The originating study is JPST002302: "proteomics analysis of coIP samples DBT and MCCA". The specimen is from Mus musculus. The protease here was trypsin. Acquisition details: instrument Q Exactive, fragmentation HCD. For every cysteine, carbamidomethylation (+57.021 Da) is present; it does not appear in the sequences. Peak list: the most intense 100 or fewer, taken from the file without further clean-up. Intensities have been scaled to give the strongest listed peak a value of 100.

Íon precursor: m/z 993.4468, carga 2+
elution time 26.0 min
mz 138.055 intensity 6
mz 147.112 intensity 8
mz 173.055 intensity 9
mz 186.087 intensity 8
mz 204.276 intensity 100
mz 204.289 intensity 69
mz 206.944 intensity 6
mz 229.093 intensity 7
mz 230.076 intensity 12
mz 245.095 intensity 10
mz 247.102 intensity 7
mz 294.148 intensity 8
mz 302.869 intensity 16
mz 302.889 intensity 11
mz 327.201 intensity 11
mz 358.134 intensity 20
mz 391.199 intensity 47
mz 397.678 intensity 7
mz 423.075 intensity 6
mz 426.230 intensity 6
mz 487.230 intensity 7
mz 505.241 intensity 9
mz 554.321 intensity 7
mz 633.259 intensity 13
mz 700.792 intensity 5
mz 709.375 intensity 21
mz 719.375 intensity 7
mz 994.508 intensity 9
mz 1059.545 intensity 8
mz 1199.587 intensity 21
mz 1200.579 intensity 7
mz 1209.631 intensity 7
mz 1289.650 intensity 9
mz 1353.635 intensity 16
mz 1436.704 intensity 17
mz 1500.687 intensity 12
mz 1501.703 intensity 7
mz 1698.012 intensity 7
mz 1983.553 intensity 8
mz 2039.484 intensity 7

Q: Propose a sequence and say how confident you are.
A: DGGQQFTEEFQTLNPM[+15.9949]K (99%)

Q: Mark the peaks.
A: 147.112 y1 | 173.055 b2 | 230.076 b3 | 294.148 y2 | 327.201 y3-CH4SO | 358.134 b4 | 391.199 y3 | 426.230 int. TLNP | 487.230 y4-H2O | 505.241 y4 | 633.259 b6 | 719.375 y6 | 1059.545 y9-CH4SO | 1353.635 y11 | 1436.704 y12-CH4SO | 1500.687 y12 | 1501.703 y12 isotope

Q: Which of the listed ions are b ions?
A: b2, b3, b4 and b6.

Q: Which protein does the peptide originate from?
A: Maleylacetoacetate isomerase (Gstz1, Q9WVL0), residues 41 to 57.

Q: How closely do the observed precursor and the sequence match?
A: The error is -2.3 ppm relative to the theoretical m/z of 993.4491.